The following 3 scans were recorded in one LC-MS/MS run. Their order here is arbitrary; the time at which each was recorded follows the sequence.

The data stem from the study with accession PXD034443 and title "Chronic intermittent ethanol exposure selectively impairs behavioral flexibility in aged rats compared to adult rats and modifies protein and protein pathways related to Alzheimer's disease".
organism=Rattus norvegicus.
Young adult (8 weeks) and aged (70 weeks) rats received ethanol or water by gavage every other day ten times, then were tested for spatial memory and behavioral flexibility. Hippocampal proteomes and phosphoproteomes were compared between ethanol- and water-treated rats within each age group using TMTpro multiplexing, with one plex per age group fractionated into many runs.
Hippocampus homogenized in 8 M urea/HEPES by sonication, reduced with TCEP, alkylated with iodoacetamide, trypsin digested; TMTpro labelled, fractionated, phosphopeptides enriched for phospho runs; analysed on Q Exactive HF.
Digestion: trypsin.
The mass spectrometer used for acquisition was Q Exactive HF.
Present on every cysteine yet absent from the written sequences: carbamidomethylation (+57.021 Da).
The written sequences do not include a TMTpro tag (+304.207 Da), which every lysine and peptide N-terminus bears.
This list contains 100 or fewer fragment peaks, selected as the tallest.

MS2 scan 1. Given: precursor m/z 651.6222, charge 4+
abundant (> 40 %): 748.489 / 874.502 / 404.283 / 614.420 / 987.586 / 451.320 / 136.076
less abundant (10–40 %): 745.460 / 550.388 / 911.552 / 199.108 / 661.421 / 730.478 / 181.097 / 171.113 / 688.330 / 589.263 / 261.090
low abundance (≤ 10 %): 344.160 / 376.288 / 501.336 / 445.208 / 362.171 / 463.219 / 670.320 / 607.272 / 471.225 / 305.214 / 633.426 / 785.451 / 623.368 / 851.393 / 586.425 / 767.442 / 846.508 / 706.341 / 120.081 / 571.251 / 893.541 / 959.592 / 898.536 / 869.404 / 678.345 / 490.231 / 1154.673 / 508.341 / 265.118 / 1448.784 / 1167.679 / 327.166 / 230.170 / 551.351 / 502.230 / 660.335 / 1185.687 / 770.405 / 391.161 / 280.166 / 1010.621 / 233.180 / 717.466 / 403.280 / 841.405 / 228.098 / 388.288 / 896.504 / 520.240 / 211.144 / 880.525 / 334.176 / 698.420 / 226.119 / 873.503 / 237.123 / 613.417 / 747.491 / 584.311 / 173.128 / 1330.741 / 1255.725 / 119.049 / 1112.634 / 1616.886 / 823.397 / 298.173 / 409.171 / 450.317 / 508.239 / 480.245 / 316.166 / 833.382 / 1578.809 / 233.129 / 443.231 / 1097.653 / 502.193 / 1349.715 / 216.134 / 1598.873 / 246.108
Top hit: VPLMELPTYTGSVYPTVK
Probability correct: 99%
Annotation:
Y immonium 136.076
PT-CO internal 171.113
PT-H2O internal 181.097
PT internal 199.108
PL internal 211.144
TGS-H2O internal 228.098
TY-CO internal 237.123
TGS internal 246.108
ME internal 261.090
TY internal 265.118
whole tag 305.214
PTY-H2O internal 344.160
PTY internal 362.171
a1 376.288
b1 404.283
YTGS internal 409.171
y1 451.320
PTYT internal 463.219
PLME internal 471.225
b2 501.336
PTYTG internal 520.240
y2 550.388
PLMEL internal 584.311
a3 586.425
PTYTGS internal 607.272
b3 614.420
y3-H2O 633.426
a4 717.466
y4-H2O 730.478
b4 745.460
y4 748.489
a5 846.508
b5 874.502
y5-H2O 893.541
y5 911.552
a6 959.592
b6 987.586
y6 1010.621
y7 1097.653
y8 1154.673
b8-H2O 1167.679
b8 1185.687
y9 1255.725
b9-H2O 1330.741
y12-H2O 1598.873
y12 1616.886
Retention time: 95.5 min

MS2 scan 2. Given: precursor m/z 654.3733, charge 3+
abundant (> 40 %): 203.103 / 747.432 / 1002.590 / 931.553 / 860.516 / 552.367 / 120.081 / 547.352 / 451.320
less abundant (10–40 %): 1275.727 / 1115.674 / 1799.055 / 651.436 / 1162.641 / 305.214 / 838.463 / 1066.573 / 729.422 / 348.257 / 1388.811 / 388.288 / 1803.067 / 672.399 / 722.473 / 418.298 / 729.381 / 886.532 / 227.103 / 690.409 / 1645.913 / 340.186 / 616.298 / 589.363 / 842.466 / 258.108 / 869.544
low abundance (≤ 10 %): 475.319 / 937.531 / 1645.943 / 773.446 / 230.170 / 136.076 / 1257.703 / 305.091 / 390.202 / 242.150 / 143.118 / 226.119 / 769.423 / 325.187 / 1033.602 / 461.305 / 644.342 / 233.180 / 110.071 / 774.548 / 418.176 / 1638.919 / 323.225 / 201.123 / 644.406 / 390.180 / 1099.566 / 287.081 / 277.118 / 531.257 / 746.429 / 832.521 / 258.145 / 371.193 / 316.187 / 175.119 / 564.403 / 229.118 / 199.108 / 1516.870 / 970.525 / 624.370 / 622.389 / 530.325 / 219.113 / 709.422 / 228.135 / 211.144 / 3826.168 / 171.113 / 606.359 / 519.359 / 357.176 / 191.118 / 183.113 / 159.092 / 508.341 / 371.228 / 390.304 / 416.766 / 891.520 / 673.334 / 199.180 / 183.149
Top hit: LGNTGIAALCSGLLLPS
Probability correct: 99%
Annotation:
GI-CO internal 143.118
GI internal 171.113
LP-CO internal 183.149
y2 203.103
LP internal 211.144
GIA internal 242.150
SGL internal 258.145
CSG-H2O internal 287.081
CSG internal 305.091
whole tag 305.214
y3 316.187
SGLL internal 371.228
a1 390.304
LCSG internal 418.176
b1 418.298
b2 475.319
b3 589.363
b4-H2O 672.399
b4 690.409
b5-H2O 729.422
b5 747.432
a6 832.521
b6 860.516
b7 931.553
b8 1002.590
b9 1115.674
b10-H2O 1257.703
b14 1645.913
Retention time: 105.5 min

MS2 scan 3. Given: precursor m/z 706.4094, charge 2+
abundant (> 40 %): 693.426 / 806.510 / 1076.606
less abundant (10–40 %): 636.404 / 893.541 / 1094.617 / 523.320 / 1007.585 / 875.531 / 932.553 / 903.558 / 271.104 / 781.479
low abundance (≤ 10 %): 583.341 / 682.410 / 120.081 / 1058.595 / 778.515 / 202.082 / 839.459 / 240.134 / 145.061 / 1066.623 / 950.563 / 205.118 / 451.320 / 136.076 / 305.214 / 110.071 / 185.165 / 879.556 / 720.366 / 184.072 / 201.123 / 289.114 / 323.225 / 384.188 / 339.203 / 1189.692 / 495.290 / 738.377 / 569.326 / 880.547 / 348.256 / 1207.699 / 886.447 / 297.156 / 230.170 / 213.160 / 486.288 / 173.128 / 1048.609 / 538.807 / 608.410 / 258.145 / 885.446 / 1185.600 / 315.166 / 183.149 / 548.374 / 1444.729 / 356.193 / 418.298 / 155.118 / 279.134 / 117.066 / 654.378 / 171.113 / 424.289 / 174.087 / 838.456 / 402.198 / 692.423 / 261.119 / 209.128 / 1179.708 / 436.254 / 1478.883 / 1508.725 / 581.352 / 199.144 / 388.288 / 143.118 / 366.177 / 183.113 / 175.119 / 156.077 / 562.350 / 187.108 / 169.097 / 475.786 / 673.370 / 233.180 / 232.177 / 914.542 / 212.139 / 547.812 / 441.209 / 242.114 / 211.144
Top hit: FALGLSGGSLVS
Probability correct: 99%
Annotation:
SG-CO internal 117.066
F immonium 120.081
LG-CO internal 143.118
SG internal 145.061
LG internal 171.113
LS-CO internal 173.128
LS-H2O internal 183.113
SGG-H2O internal 184.072
LV-CO internal 185.165
y2-H2O 187.108
LS internal 201.123
SGG internal 202.082
y2 205.118
LV internal 213.160
GLS-H2O internal 240.134
GLS internal 258.145
SGGS internal 289.114
whole tag 305.214
GLSG internal 315.166
a1 424.289
b2 523.320
a3 608.410
b3 636.404
b4 693.426
a5 778.515
b5 806.510
b6-H2O 875.531
b6 893.541
b7-H2O 932.553
b7 950.563
b8 1007.585
a9 1066.623
b9-H2O 1076.606
b9 1094.617
a10 1179.708
b10-H2O 1189.692
b10 1207.699
Retention time: 98.1 min